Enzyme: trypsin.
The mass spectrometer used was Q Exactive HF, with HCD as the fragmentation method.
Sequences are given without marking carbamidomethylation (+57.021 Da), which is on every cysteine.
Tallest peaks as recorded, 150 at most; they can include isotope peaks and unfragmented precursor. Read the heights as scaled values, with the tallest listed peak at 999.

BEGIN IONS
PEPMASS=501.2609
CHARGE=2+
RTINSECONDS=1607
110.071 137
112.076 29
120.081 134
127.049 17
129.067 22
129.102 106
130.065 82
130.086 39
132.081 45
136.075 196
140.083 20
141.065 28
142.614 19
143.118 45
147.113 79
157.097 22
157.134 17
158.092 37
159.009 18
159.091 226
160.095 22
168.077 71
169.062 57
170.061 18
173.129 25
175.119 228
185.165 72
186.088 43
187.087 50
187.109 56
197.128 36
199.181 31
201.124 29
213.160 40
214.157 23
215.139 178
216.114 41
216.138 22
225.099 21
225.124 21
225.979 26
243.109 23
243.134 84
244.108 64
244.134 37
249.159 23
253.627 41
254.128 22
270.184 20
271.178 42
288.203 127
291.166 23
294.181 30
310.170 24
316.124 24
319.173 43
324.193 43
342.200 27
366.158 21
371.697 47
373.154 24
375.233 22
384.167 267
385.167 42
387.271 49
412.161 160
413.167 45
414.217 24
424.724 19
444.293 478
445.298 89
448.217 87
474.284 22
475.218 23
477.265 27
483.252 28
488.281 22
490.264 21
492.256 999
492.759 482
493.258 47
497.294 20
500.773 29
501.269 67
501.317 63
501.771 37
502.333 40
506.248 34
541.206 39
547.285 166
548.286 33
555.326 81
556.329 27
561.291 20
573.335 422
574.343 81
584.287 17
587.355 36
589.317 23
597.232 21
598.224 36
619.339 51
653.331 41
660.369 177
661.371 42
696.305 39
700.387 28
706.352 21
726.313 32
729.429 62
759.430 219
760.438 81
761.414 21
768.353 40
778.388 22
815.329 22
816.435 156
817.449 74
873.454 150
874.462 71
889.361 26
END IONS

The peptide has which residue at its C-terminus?
The residue is arginine (R).

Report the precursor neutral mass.
1000.507 Da, found by subtracting 1.00728 from the m/z and multiplying the difference by 2.

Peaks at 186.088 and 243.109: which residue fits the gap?
Gap: 57.021 | Match: glycine (G) | Residue mass: 57.021

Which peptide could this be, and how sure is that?
QGGWEGVIR
Confidence in the match: very strong

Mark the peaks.
internal-GV-CO 129.102, internal-GV 157.097, a2 158.092, imm(W) 159.091, imm(W) isotope 160.095, b2-H2O 168.077, b2-NH3 169.062, y1 175.119, internal-VI-CO 185.165, b2 186.088, internal-VI 213.160, internal-GW-CO 216.114, b3-H2O 225.099, b3 243.109, internal-GW 244.108, y2-NH3 271.178, y2 288.203, y6-NH3++ 371.697, y3 387.271, b4-NH3 412.161, b4-NH3 isotope 413.167, y4 444.293, y4 isotope 445.298, parent-H2O++ 492.256, parent-H2O++ isotope 492.759, parent-H2O++ 2nd isotope 493.258, b5-NH3 541.206, y5-H2O 555.326, y5-H2O isotope 556.329, y5 573.335, y5 isotope 574.343, b6-NH3 598.224, b7-H2O 696.305, y7 816.435, y8 873.454, y8 isotope 874.462